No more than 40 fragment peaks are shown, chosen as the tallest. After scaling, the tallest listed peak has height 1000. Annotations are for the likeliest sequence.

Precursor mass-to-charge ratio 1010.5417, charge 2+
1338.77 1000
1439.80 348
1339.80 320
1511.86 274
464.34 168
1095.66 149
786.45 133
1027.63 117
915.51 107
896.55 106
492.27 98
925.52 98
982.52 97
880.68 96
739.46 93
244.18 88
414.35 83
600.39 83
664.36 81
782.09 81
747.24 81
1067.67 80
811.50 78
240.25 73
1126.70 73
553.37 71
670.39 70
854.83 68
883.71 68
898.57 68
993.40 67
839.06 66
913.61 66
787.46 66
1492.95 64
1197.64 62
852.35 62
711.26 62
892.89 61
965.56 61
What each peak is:
1338.77	y12
1439.80	y13
1339.80	y12 iso1
786.45	y7
1027.63	y9
896.55	y8-H2O
492.27	b5-H2O
880.68	y17-H2O^2+
244.18	y2
414.35	y4
600.39	y6
664.36	b7-H2O
747.24	y14-H2O^2+
1126.70	y10
553.37	a6
787.46	y7 iso1
1492.95	y14-H2O
965.56	a10
Call: EIGPIATPDVIQWADGLPK (high)
Formula: C93H146N22O28
Calculated mass: 2019.0677 Da
Matched intensity: 60%
Backbone bonds with an ion: 8 of 18
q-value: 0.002
Stretches of unproven order: E1-A6, P8-D9, I11-Q12, A14-D15, G16-L17, P18-K19

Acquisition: Sample conditions: run type: fraction series; organism: Candidatus Nanohaloarchaeum antarcticus with Halorubrum lacusprofundi (enrichment co-culture); material: cells (whole cell protein extract); extract: SDS-PAGE gel slice, in-gel trypsin digest; fraction: gel slice 95-175 kDa. Protease: trypsin. The data come from Orbitrap Fusion Lumos. Fragment masses are of low resolution, good to about 0.5 m/z.